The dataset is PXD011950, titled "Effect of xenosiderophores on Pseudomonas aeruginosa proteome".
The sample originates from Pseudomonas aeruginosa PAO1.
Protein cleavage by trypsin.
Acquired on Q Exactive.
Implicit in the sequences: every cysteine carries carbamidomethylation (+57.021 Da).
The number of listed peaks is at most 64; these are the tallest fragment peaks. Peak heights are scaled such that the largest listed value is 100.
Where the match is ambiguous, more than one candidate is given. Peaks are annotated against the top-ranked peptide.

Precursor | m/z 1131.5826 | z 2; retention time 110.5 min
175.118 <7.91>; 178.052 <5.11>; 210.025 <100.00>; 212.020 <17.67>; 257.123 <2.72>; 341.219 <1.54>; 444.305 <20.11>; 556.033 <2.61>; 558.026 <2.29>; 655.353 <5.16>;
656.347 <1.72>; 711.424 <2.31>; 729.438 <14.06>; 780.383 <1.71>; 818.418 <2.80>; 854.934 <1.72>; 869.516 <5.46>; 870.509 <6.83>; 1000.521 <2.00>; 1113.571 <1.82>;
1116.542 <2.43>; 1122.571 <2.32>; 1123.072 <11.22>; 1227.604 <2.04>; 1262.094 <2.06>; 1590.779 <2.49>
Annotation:
175.118,y1
444.305,y3
729.438,y6
341.219,b3
655.353,b5
818.418,b6
711.424,y6-H2O
1113.571,y10-NH3
1227.604,y11-NH3
1590.779,y14-NH3
1000.521,b8-H2O
1122.571,p-H2O++
1123.072,p-NH3++
Proposed sequence: VLQQWYSINQASDVADLRR
Match confidence: probable, 90%
Alternatives: none in contention
Modified residues: none; Theoretical neutral mass: 2261.1553 Da; Cleavages seen: 6 of 18; From protein: Acyl-homoserine lactone acylase PvdQ (pvdQ, Q9I194); Position in protein: 374-392; Observed mass: 2261.151 Da; Order not fixed by the main ion series: V1-Q3, Q4-W5, S7-D13, V14-D16, L17-R18